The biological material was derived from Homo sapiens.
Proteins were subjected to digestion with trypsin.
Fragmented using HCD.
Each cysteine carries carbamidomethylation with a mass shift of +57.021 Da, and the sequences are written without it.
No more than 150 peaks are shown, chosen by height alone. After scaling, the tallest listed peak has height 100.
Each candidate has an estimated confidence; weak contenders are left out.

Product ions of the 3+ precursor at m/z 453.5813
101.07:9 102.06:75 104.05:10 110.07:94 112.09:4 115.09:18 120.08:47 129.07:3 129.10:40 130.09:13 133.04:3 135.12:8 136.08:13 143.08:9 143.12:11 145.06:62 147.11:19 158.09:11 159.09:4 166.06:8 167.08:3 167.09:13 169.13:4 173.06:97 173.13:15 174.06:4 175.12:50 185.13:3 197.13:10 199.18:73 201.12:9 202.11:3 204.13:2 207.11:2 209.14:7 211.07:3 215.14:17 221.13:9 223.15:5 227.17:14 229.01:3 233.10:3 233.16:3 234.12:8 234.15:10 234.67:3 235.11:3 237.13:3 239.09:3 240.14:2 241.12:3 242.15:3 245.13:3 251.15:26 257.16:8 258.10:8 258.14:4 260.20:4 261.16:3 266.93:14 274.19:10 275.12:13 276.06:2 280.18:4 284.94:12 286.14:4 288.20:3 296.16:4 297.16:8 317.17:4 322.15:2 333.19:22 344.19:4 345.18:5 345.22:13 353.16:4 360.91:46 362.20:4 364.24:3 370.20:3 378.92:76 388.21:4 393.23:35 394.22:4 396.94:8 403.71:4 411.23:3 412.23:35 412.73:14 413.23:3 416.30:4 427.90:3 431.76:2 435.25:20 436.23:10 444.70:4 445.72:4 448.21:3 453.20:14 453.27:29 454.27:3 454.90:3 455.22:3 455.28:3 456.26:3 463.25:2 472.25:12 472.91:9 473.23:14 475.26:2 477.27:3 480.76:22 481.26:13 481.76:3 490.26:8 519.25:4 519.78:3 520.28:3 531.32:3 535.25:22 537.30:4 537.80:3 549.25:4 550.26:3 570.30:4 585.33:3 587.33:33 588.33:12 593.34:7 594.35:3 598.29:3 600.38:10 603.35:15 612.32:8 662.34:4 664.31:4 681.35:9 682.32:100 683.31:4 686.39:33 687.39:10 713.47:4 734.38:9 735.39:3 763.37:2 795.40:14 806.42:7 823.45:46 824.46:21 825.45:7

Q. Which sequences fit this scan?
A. [Carbamyl]-EILHHVNQAVR
Estimated confidence: 0.99

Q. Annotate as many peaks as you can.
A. imm Q at 101.07, imm E at 102.06, imm H at 110.07, imm R-17 at 112.09, a1 at 145.06, y1-17 at 158.09, b1 at 173.06, b1 isotope at 174.06, y1 at 175.12, y2-17 at 257.16, a2 at 258.14, y2 at 274.19, b2 at 286.14, y3 at 345.22, internal-ILH at 364.24, internal-LHH at 388.21, y7-17^2+ at 403.71, y7^2+ at 412.23, y7^2+ isotope at 412.73, y4-17 at 456.26, y8-17^2+ at 472.25, y8^2+ at 480.76, y8^2+ isotope at 481.26, y8^2+ 2nd isotope at 481.76, y9^2+ at 537.30, y9^2+ isotope at 537.80, y5-17 at 570.30, y10-17^2+ at 585.33, y5 at 587.33, y5 isotope at 588.33, y6 at 686.39, y6 isotope at 687.39, y7-17 at 806.42, y7 at 823.45, y7 isotope at 824.46